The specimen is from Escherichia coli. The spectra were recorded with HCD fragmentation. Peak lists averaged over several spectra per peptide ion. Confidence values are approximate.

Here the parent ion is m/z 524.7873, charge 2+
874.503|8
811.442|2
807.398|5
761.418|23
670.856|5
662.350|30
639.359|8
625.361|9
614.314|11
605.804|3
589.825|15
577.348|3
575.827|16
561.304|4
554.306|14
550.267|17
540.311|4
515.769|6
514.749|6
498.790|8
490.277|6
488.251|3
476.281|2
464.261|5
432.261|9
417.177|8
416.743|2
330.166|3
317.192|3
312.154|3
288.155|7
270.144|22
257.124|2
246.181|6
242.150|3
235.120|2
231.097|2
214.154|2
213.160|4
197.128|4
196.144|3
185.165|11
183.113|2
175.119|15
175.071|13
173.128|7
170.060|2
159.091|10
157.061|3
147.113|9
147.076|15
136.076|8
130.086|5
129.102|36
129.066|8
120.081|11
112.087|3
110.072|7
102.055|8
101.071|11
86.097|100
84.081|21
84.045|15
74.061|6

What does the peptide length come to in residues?
9 residues in total.

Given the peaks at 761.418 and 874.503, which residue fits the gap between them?
Difference 113.085, in line with leucine or isoleucine (L/I) (residue mass 113.084).

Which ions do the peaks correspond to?
y1 147.113 | y2 246.181 | y3 432.261 | y4 561.304 | y5 662.350 | y6 761.418 | y7 874.503 | b2 175.071 | b3 288.155 | y1-H2O 129.102 | y1-NH3 130.086 | b2-H2O 157.061 | b3-H2O 270.144 | a2 147.076 | int LV-CO 185.165 | int LV 213.160 | int TE 231.097 | int VTE-H2O 312.154 | int VTE 330.166 | int TEW 417.177 | Imm-T 74.061 | Imm-E-H2O 84.045 | Imm-K-NH3 84.081 | Imm-L/I 86.097 | Imm-E 102.055 | Imm-W 159.091

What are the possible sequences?
SSLVTEWVK
Posterior probability: 0.99
Also possible: none

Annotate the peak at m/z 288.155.
m/z 288.155, ion b3, the first 3 residues (SSL), charge 1+.